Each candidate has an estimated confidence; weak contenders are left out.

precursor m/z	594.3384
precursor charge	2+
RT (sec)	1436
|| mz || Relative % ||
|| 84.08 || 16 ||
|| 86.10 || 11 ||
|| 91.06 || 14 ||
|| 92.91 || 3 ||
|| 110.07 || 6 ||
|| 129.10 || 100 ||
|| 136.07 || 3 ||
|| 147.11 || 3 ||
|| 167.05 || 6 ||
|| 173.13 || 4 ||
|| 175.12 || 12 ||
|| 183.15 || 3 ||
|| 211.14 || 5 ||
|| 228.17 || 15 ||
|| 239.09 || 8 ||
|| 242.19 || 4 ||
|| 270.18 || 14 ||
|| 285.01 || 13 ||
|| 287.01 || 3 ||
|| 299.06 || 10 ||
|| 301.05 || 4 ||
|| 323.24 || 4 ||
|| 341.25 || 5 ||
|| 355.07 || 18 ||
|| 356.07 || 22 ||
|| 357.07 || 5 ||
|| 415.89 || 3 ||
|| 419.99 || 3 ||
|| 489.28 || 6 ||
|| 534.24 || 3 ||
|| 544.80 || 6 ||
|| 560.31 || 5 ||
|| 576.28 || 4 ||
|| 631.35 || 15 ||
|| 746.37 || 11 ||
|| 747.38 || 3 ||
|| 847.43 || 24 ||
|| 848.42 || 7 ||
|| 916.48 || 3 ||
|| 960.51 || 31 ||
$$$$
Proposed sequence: VKLTDAAGGTVR (prob. 0.99)
Modified residues: none; Chemical formula: C50H90N16O17; Calculated monoisotopic mass: 1186.6670 Da; Error: -4.0 ppm; Share of listed intensity explained: 38%; Protein match: YtkA-like domain-containing protein (NITMOv2_2910, A0A0K2GED3); Stretches of unproven order: G8-V11
Fragment annotation: 175.12: y_1 | 489.28: y_5 | 560.31: y_6 | 631.35: y_7 | 746.37: y_8 | 847.43: y_9 | 960.51: y_10 | 544.80: y_11++ | 228.17: b_2 | 341.25: b_3 | 211.14: b_2-NH3 | 323.24: b_3-H2O | 84.08: imm K-NH3 | 86.10: imm L/I

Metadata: The sample was prepared from Nitrospira moscoviensis. The proteins underwent trypsin digestion. The experiment used Q Exactive as its mass spectrometer.